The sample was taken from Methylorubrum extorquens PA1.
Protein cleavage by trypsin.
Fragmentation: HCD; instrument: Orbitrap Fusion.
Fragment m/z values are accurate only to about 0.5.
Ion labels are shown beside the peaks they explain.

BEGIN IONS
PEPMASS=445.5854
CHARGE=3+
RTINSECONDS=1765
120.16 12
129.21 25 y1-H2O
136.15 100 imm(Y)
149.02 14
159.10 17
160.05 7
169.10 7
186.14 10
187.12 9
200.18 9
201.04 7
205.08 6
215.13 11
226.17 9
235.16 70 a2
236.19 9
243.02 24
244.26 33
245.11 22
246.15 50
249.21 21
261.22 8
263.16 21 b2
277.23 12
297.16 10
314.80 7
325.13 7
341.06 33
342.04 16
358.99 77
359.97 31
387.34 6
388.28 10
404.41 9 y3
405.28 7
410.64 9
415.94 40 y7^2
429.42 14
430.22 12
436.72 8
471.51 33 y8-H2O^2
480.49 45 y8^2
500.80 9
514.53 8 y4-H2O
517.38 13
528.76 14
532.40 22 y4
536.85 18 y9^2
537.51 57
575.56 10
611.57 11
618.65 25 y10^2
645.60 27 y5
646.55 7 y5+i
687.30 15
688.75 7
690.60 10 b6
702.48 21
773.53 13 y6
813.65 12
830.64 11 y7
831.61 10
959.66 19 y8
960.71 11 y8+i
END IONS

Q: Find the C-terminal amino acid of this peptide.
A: Lysine (K).

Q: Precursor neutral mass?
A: 1333.734 Da, found by subtracting 1.00728 from the m/z and multiplying the difference by 3.

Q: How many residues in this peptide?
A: Residue count: 11.

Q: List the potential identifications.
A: VYIEGQLQTRK (prob. 99%)